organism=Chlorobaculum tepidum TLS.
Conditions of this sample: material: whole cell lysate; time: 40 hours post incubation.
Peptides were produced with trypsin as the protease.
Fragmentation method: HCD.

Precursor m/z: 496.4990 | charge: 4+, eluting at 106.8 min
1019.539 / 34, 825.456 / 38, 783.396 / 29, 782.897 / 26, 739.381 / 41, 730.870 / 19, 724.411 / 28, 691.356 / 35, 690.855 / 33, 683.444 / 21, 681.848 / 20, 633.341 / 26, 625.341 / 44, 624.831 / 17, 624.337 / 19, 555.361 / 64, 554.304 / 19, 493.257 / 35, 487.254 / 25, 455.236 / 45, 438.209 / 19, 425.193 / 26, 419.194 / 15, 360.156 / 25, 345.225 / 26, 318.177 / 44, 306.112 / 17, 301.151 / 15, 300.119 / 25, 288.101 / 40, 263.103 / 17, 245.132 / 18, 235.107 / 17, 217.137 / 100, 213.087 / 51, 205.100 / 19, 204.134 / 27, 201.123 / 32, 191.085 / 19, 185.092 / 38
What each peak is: 185.092 int SP, 201.123 int IS, 204.134 y2+, 213.087 int PD, 217.137 int MI-CO, 235.107 int DF-CO, 245.132 int MI, 263.103 int DF, 288.101 b3-H2O+, 300.119 int SPD, 301.151 y3-NH3+, 306.112 b3+, 318.177 y3+, 360.156 int PDF, 419.194 b4+, 438.209 y4-NH3+, 455.236 y4+, 493.257 y14+++, 554.304 y5+, 624.337 y12-H2O++, 624.831 y12-NH3++, 625.341 y6+, 633.341 y12++, 681.848 y13-H2O++, 690.855 y13++, 691.356 y13++ iso1, 724.411 y7+, 730.870 y14-NH3++, 739.381 y14++, 782.897 y15++, 783.396 y15++ iso1, 825.456 y8+, 1019.539 y10+
Likeliest peptide: SSMISPDFVGHTVAVHNGK (firm)
PTMs: none; Formula: C86H135N25O27S; Share of listed intensity explained: 83%; Backbone bonds with an ion: 13 of 18; Protein match: Small ribosomal subunit protein uS19 (rpsS, Q8KAH6); Taxon: Chlorobaculum tepidum; Residues the ladder does not order: S1-M3, F8-V9, G10-H11, G18-K19